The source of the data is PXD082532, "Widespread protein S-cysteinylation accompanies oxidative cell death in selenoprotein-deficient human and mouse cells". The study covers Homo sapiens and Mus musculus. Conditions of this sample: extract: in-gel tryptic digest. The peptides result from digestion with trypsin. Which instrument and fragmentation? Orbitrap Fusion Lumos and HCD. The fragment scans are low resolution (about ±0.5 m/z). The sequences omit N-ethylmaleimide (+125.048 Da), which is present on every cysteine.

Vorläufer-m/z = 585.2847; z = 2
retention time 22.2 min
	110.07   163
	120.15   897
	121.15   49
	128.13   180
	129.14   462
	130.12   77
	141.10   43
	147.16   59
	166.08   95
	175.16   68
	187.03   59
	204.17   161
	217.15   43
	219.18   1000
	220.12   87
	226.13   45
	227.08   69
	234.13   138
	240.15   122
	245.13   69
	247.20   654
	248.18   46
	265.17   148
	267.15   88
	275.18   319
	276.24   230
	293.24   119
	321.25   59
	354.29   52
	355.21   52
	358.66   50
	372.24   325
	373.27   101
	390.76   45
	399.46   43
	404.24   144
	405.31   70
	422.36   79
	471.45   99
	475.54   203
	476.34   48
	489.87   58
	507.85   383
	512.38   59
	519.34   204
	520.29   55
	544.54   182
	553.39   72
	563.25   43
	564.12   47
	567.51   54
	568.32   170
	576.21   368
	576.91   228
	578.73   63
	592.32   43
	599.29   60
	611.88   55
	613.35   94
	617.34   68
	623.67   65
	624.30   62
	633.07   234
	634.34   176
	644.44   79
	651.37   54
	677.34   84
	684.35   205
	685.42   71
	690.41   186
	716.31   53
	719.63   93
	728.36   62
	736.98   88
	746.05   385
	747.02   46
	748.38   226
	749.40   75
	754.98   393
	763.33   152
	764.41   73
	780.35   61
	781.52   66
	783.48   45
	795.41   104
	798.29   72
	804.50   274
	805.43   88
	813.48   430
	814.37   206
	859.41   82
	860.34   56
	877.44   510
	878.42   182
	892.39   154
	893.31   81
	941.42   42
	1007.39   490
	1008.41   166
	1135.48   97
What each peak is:
y1+ +K: 147.16
y2+ +G: 204.17
y3+ +A: 275.18
y4+ +P: 372.24
y5+ +M[Oxidation]: 519.34
y7+ +TG: 677.34
y8+ +A: 748.38
y9+ +E: 877.44
y10++ +H: 507.85
b2+ +[Acetyl]-IH: 293.24
b3+ +E: 422.36
b6+ +ATG: 651.37
b7+ +M[Oxidation]: 798.29
y1-H2O+: 129.14
y2-NH3+: 187.03
y4-H2O+: 354.29
y9-H2O+: 859.41
b3-H2O+: 404.24
b7-H2O+: 780.35
a1+: 128.13
a2+: 265.17
imm(H): 110.07
y4+ isotope: 373.27
y5+ isotope: 520.29
y8+ isotope: 749.40
y9+ isotope: 878.42
Top candidate: [Acetyl]-IHEATGM[Oxidation]PAGK [toss-up]
Neutral mass: 1168.555 Da